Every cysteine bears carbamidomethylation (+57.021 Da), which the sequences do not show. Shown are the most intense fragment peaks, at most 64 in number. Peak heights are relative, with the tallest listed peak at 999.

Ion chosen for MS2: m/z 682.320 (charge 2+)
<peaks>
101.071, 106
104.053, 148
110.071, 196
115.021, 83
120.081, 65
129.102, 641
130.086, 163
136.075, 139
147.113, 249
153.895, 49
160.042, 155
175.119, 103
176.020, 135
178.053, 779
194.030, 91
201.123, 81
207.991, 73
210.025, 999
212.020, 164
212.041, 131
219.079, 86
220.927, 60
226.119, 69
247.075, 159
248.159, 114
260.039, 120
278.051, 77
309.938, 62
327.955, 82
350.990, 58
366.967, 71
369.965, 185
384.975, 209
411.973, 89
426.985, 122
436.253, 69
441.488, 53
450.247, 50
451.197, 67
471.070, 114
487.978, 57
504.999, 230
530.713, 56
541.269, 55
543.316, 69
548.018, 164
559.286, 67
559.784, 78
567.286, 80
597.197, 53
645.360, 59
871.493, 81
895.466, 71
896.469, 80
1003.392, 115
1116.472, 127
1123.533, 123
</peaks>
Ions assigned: 147.11 y1 | 248.16 y2 | 871.49 y7 | 436.25 y7 2+ | 559.29 y9 2+ | 247.08 b2 | 1003.39 b8 | 1116.47 b9 | 129.10 y1-H2O | 130.09 y1-NH3 | 219.08 a2 | 101.07 imm. Q | 104.05 imm. M | 559.78 y9 2+ 13C
Interpretation: MDMDQRPELTK
Certainty: very high, 98%
Modifications: none
Elemental formula: C55H94N16O20S2
Explained intensity: 27%
Bond coverage: 5 of 10
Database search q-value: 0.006
Precursor neutral mass: 1362.625 Da

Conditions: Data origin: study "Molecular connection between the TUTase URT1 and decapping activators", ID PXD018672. Species sampled: Arabidopsis thaliana. The protein sample was treated with trypsin for digestion.